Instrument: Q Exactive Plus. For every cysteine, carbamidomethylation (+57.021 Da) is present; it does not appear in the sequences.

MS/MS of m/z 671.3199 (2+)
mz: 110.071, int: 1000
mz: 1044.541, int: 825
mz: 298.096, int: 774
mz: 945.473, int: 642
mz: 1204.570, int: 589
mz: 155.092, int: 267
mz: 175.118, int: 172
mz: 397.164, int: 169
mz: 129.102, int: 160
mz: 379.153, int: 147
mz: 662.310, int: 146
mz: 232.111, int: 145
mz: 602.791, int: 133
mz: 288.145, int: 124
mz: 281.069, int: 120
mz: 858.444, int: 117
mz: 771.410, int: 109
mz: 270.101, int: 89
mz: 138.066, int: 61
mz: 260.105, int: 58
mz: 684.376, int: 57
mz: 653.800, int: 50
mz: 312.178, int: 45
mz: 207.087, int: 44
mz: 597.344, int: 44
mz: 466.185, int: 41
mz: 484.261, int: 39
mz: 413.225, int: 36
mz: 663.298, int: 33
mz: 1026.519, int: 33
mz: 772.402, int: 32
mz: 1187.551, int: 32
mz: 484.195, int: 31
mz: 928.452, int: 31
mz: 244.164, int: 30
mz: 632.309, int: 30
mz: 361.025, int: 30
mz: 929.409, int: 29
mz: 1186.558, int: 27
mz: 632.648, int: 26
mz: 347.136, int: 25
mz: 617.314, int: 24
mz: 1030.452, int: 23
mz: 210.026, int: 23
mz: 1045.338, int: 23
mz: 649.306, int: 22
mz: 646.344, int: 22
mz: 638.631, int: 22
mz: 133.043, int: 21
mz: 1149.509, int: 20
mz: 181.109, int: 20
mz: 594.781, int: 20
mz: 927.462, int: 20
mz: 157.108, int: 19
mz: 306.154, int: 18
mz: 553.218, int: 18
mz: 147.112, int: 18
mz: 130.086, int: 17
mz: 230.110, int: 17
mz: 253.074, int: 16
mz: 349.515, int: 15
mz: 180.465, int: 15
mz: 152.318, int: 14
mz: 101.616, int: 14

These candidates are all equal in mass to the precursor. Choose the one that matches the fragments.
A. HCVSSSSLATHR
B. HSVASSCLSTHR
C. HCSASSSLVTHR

Choice A (HCVSSSSLATHR). Looking at matched b and y ions, we get 17 for A, 7 for B and 9 for C.

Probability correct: 0.99
Fragment ions:
immonium H 110.071
y10 1044.541
b2 298.096
y9 945.473
y11 1204.570
y1 175.118
b3 397.164
b3-H2O 379.153
parent-H2O++ 662.310
internal CV-CO 232.111
y11++ 602.791
y8 858.444
y7 771.410
a2 270.101
internal CV 260.105
y6 684.376
y2 312.178
y5 597.344
b4-H2O 466.185
y4 484.261
y3 413.225
y7 iso1 772.402
y11-NH3 1187.551
b4 484.195
y9-NH3 928.452
b9 929.409
y11-H2O 1186.558
internal CVS 347.136
b10 1030.452
immonium C(cam) 133.043
b11-H2O 1149.509
y9-H2O 927.462
y1-H2O 157.108
b5-H2O 553.218